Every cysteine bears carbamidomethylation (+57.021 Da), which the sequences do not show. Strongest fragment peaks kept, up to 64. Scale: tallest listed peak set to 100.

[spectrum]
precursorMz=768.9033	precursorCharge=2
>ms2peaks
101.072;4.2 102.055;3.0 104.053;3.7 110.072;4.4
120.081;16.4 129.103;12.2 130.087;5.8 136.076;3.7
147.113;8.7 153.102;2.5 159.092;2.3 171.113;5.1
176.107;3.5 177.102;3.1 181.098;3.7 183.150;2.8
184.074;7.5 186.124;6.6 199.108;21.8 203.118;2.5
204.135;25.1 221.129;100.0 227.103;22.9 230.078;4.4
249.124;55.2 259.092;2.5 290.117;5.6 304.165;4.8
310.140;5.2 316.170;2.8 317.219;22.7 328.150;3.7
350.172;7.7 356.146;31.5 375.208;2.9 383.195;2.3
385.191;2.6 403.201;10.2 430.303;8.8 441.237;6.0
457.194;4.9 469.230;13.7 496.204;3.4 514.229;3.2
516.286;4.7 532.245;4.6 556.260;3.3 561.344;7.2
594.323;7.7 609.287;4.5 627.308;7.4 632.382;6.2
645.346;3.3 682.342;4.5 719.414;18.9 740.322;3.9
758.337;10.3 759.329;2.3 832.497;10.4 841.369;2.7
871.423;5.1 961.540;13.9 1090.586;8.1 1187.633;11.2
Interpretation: TFTPEEISAMILGK - near certain, 99%
Modified residues: none
Molecular formula: C69H113N15O22S
Calculated monoisotopic mass: 1535.7905 Da
Precursor mass error: +1.0 ppm
Matched intensity: 81%
Bonds covered: 12 of 13
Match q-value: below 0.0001
Protein match: Endoplasmic reticulum chaperone BiP (grp78, P78695)
Stretches of unproven order: T1-F2
Matched peaks: 147.113 is y_1 | 204.135 is y_2 | 317.219 is y_3 | 430.303 is y_4 | 561.344 is y_5 | 632.382 is y_6 | 719.414 is y_7 | 832.497 is y_8 | 961.540 is y_9 | 1090.586 is y_10 | 1187.633 is y_11 | 594.323 is y_11++ | 249.124 is b_2 | 350.172 is b_3 | 129.103 is y_1-H2O | 130.087 is y_1-NH3 | 186.124 is y_2-H2O | 221.129 is a_2 | 171.113 is int LG | 181.098 is int TP-H2O | 199.108 is int TP | 227.103 is int PE | 259.092 is int EE | 290.117 is int SAM | 310.140 is int TPE-H2O | 316.170 is int AMI | 328.150 is int TPE | 356.146 is int PEE | 403.201 is int ISAM | 457.194 is int TPEE | 469.230 is int PEEI | 556.260 is int PEEIS | 102.055 is immonium E | 104.053 is immonium M | 120.081 is immonium F

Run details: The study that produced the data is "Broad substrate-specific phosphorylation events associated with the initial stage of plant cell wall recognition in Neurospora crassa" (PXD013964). Sampled organism(s): Neurospora crassa. Experimental condition: strain: FGSC 2489; genotype: wild type; medium: Vogel's salts, pre-grown on 2% sucrose; treatment: D-galacturonic acid + L-rhamnose; dose: 1 mM each; time: 2 minute. The sample was digested using trypsin. Acquisition was done on Q Exactive.